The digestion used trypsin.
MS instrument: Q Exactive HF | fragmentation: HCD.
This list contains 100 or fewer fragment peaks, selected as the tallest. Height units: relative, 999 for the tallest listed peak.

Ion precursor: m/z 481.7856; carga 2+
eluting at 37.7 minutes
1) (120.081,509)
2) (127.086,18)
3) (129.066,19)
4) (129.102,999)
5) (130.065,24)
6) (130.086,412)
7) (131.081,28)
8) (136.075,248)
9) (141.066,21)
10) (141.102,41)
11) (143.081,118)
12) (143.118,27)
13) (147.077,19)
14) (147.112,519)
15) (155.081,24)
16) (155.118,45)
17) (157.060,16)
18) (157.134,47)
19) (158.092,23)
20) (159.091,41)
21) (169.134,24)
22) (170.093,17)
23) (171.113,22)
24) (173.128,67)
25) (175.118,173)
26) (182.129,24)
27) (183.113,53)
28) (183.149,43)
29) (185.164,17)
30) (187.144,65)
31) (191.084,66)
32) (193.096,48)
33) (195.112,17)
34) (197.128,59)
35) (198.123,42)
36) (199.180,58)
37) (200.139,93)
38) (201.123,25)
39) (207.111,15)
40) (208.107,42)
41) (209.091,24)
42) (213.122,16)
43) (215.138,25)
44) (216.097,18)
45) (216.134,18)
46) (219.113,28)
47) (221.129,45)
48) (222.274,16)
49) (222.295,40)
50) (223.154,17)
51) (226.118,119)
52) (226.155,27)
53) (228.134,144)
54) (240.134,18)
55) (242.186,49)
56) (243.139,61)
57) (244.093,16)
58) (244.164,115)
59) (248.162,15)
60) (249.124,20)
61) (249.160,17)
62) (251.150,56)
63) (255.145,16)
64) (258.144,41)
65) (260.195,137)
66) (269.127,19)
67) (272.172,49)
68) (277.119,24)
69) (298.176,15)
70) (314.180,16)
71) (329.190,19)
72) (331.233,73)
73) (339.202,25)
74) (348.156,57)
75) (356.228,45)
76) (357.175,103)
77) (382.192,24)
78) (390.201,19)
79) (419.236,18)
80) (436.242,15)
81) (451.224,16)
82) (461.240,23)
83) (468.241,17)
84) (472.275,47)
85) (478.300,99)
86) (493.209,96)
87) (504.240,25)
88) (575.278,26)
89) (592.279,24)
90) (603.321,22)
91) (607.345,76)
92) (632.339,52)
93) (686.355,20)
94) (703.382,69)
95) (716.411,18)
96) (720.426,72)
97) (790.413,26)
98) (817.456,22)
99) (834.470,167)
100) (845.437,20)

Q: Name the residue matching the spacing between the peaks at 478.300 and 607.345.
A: Gap of 129.045 observed, consistent with residue mass 129.043 for glutamate (E).

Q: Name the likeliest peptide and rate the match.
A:
1) KNIEFALK [0.99]

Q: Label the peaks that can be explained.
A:
147.112 → y1 +K
260.195 → y2 +L
331.233 → y3 +A
478.300 → y4 +F
607.345 → y5 +E
720.426 → y6 +I
834.470 → y7 +N
356.228 → b3 +KNI
243.139 → b4 2+ +E
632.339 → b5 +F
703.382 → b6 +A
129.102 → y1-H2O
130.086 → y1-NH3
242.186 → y2-H2O
226.118 → b2-NH3
339.202 → b3-NH3
468.241 → b4-NH3
686.355 → b6-NH3
348.156 → internal EFA
357.175 → internal NIE
390.201 → internal IEF
461.240 → internal IEFA
504.240 → internal NIEF
120.081 → imm F

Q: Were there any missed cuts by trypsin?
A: Missed cleavages: 1; C-terminal to K1.

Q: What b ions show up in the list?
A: b3, b4, b5 and b6.

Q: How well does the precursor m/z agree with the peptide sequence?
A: Computed m/z 481.7871, giving -3.1 ppm error.

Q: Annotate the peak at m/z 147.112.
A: m/z: 147.112 | Ion: y1 | Description: the last residue (K), charge 1+